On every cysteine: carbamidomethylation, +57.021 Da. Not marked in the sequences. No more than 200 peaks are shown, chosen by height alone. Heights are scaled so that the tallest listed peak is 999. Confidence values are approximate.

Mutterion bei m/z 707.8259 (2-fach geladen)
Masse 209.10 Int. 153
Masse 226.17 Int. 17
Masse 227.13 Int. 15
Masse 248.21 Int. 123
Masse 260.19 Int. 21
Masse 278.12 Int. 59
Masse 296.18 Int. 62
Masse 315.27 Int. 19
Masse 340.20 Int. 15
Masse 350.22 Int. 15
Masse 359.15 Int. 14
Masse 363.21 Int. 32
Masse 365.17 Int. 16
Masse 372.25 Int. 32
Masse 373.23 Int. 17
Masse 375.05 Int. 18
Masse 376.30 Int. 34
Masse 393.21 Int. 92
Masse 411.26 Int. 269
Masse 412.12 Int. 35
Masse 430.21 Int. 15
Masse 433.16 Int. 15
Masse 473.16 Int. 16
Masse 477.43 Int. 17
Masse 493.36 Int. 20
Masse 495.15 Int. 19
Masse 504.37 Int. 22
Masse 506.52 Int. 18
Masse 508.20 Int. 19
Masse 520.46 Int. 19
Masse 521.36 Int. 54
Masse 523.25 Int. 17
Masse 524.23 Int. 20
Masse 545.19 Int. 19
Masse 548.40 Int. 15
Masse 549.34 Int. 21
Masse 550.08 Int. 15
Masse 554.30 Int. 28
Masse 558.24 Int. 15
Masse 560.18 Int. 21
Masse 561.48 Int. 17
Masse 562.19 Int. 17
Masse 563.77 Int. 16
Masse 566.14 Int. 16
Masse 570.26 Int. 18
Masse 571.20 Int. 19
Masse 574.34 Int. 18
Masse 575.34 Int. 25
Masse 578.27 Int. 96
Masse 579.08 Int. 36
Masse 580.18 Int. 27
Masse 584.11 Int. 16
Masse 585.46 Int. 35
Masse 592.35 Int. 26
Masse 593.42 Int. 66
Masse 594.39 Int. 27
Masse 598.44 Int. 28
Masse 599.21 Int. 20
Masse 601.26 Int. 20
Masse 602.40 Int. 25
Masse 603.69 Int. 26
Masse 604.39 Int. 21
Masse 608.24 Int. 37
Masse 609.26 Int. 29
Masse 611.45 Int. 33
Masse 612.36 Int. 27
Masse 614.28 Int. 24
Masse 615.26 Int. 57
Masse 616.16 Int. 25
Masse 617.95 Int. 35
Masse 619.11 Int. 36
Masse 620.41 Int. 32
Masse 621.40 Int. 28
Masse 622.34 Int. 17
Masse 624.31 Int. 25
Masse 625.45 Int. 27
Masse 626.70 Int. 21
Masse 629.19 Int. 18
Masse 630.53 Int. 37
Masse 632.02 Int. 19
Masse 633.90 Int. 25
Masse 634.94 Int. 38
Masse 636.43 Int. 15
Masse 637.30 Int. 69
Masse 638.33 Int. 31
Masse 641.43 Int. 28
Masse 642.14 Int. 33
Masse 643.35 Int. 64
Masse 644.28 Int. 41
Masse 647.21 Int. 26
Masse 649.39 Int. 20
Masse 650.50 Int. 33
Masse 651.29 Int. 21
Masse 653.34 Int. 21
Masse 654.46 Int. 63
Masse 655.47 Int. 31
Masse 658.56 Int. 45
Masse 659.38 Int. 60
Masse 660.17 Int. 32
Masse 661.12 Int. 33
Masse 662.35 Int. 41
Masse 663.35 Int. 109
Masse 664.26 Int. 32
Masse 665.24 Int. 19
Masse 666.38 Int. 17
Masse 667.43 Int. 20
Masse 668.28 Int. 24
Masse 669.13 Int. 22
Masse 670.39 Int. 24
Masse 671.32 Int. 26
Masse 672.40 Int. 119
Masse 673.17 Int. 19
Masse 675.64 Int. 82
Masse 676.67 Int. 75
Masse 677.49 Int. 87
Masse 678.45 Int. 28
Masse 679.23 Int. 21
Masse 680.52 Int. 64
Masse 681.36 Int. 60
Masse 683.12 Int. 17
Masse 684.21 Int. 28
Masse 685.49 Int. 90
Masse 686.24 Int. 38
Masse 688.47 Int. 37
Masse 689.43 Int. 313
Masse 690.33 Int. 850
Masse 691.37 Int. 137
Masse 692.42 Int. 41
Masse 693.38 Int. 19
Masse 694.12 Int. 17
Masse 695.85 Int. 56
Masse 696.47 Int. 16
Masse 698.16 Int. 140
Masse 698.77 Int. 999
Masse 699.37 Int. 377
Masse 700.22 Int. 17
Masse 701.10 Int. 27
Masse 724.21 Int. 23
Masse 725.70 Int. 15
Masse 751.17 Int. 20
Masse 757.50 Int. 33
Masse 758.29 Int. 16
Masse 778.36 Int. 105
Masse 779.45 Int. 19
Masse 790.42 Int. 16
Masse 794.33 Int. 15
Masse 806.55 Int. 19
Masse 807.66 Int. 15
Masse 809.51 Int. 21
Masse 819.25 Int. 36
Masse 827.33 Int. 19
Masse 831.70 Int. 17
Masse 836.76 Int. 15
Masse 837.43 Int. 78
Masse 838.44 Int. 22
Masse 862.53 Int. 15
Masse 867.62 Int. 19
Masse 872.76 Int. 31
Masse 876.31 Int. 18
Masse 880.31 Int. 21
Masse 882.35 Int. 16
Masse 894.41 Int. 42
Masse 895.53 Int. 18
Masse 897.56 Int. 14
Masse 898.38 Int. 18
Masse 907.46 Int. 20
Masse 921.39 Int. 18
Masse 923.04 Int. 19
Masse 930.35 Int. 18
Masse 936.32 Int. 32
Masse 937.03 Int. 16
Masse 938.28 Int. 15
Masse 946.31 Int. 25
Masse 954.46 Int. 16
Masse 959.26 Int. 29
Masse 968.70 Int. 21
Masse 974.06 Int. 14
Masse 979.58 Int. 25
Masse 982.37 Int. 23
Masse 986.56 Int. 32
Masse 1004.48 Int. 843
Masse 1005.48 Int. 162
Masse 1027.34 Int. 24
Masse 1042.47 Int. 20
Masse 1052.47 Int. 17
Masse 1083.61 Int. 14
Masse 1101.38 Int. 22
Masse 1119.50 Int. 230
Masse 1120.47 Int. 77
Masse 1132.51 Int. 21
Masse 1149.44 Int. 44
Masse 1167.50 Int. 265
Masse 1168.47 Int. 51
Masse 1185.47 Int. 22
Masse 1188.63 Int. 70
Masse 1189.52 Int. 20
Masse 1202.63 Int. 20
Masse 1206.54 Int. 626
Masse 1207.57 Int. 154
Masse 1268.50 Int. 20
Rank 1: AHSDPESLGGTDTK 0.99
Modifications: none | Bonds covered: 11 of 13 | Specificity: one end was not made by the enzyme
Fragment annotation:
209.10: b2
248.21: y2
278.12: b3-H2O
296.18: b3
363.21: y3
393.21: b4-H2O
411.26: b4
412.12: b4 isotope
578.27: y6
579.08: y6 isotope
637.30: b6
638.33: b6 isotope
663.35: y13-H2O++
672.40: y13++
691.37: y7
692.42: y7 isotope
698.77: p-H2O++
724.21: b7
778.36: y8
779.45: y8 isotope
837.43: b8
838.44: b8 isotope
894.41: b9
895.53: b9 isotope
907.46: y9
1004.48: y10
1005.48: y10 isotope
1119.50: y11
1120.47: y11 isotope
1149.44: b12-H2O
1167.50: b12
1168.47: b12 isotope
1206.54: y12
1207.57: y12 isotope

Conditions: The sample: run type: standard; material: synthetic tryptic peptide pool. The instrument in this experiment was Orbitrap Fusion ETD; ions were fragmented by CID. Expect fragment mass errors of up to 0.5 m/z. No biological sample was used; the peptides were synthesised.